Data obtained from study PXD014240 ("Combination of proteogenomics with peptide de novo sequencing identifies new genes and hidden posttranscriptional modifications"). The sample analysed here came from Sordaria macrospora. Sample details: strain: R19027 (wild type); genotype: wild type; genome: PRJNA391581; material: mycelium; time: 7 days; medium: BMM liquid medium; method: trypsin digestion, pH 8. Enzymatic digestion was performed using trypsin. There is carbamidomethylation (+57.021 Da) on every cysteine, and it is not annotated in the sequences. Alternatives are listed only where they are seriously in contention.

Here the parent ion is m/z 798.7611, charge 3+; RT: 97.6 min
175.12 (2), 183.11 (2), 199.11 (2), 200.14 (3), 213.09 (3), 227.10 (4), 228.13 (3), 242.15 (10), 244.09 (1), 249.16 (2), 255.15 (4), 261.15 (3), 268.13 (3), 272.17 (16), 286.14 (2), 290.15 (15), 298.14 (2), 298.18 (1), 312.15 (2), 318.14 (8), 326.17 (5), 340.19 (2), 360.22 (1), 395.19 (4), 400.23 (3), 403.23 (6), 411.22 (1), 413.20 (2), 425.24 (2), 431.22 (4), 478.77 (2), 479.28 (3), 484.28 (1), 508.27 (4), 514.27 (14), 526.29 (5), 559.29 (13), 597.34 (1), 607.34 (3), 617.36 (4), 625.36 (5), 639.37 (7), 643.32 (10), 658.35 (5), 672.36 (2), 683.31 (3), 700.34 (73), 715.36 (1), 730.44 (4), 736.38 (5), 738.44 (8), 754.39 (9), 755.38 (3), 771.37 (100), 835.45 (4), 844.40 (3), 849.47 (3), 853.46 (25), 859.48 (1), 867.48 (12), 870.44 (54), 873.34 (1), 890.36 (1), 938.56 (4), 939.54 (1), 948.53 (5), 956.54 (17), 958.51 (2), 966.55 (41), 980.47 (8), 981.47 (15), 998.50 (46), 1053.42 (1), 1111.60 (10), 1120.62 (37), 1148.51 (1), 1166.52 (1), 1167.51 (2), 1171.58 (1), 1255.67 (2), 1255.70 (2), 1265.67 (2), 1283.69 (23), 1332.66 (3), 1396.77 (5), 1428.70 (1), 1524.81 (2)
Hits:
#1 VPDLSLIDLPGYIQVAGENQPR - 0.99
Molecular formula: C107H172N28O34
Calculated monoisotopic mass: 2393.2591 Da
Precursor error: +1.0 ppm
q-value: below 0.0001
Organism: Sordaria macrospora
Measured neutral mass: 2393.261 Da
Assignments: y1 175.12, int QV-CO 200.14, int PD 213.09, int QV 228.13, int IQ 242.15, int EN 244.09, y2-NH3 255.15, y2 272.17, b3 312.15, int PGY 318.14, int PDL 326.17, y3 400.23, int PDLS 413.20, b4 425.24, y4 514.27, int PDLSL 526.29, int PGYIQ 559.29, b6-H2O 607.34, b6 625.36, int PDLSLI 639.37, y5 643.32, y6-NH3 683.31, y6 700.34, b7 738.44, y7 771.37, b8-H2O 835.45, b8 853.46, y8 870.44, a9 938.56, b9-H2O 948.53, b9 966.55, y9-NH3 981.47, y9 998.50, y10 1111.60, b11 1120.62, a12 1255.70, b12-H2O 1265.67, b12 1283.69, b13 1396.77, y13 1428.70, b14 1524.81
Likely co-fragmented peptide: YSYQYQGYLIPSTITTDQLPELSVAVGGK (4+, m/z 798.66): y3 261.15, y4 360.22, y7 617.36, y8 730.44, y10 956.54, b9 1166.52